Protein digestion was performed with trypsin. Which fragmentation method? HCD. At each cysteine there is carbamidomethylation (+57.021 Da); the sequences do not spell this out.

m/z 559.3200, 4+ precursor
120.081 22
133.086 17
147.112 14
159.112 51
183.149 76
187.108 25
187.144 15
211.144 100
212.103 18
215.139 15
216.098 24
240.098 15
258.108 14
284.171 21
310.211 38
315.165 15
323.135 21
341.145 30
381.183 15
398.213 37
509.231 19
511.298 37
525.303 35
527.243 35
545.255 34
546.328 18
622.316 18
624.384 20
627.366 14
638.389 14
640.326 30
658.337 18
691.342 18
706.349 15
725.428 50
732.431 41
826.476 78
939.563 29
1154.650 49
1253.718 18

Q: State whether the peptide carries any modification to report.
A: None.

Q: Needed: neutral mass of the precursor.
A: 2233.251 Da; that is (m/z − 1.00728) times 4.

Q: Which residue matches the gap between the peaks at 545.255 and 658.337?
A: Observed difference: 113.082. Matching residue: leucine or isoleucine (L/I). Residue mass: 113.084.

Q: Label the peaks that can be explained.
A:
147.112  y1
284.171  y2
398.213  y3
511.298  y4
624.384  y5
725.428  y6
826.476  y7
939.563  y8
1154.650  y10
1253.718  y11
627.366  y11++
732.431  y13++
187.108  b2
545.255  b5
658.337  b6
381.183  y3-NH3
525.303  y9-H2O++
527.243  b5-H2O
640.326  b6-H2O
159.112  a2
183.149  internal LP-CO
187.144  internal TL-CO
211.144  internal LP
215.139  internal TL
216.098  internal SQ
240.098  internal EQ-H2O
258.108  internal EQ
310.211  internal PLV
315.165  internal VSQ
638.389  internal PLVSQI

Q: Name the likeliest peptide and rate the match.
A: SVEQTLLPLVSQITTLINHK [99%]

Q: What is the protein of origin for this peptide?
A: Alpha-catulin (CTNNAL1, Q9UBT7), residues 36 to 55.

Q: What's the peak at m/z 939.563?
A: The peak at m/z 939.563 is assigned to y8, which represents the last 8 residues (ITTLINHK), charge 1+.